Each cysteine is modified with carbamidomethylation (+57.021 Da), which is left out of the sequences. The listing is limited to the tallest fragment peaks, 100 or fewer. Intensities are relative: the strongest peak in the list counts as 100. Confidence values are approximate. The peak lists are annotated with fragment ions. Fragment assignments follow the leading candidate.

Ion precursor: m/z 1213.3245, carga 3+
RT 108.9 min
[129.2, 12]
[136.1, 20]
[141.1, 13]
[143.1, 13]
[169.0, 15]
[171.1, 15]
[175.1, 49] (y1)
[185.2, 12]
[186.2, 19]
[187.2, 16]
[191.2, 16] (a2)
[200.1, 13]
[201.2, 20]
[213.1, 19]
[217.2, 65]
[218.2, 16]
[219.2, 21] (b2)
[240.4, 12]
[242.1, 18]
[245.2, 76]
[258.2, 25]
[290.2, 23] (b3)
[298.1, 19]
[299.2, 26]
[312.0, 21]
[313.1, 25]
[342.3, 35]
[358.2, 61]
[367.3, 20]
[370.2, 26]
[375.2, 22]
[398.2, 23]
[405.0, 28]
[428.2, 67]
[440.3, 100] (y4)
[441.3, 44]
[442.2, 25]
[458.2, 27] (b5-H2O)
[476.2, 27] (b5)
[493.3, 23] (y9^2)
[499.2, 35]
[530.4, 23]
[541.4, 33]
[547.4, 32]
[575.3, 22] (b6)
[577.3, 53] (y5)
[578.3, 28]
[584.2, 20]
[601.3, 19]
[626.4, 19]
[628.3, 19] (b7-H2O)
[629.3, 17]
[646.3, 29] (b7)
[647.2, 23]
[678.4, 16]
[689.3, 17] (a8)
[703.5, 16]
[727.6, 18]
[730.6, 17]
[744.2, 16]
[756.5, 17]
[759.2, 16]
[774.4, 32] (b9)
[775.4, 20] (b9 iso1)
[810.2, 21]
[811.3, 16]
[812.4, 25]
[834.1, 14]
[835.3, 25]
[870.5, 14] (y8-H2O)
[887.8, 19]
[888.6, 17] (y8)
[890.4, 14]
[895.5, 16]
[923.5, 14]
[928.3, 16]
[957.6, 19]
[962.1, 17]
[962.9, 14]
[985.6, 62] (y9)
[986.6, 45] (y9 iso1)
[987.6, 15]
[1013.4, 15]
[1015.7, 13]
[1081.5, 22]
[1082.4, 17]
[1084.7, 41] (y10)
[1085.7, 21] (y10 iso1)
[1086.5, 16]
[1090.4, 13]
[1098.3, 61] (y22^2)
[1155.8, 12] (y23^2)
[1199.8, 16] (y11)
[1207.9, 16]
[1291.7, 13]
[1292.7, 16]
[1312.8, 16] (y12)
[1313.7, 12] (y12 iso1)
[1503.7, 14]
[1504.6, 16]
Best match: FAADAVAAGAVAVLTDPSGADLLAGTLDVPVLVHPAPR, probability 90%
Share of listed intensity explained: 33%
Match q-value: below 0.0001
From protein: UDP-N-acetylmuramoyl-L-alanyl-D-glutamate--2,6-diaminopimelate ligase (murE, A0R021)
Location: 71-108
Precursor neutral mass: 3636.952 Da
Order not fixed by the main ion series: F1-A2, D4-A5, A8-G9, A10-T15, P17-T26, V31-V33, P35-P37

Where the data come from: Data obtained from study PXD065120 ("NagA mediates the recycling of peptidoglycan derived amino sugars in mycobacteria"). The origin of the sample is Mycolicibacterium smegmatis. Experimental condition: material: whole cells; medium: Middlebrook 7H9; time: mid-exponential phase (OD600 0.8); genotype: wild type. Proteolysis: trypsin. Data were collected on Orbitrap Fusion. MS2 resolution: low (0.5 m/z tolerance).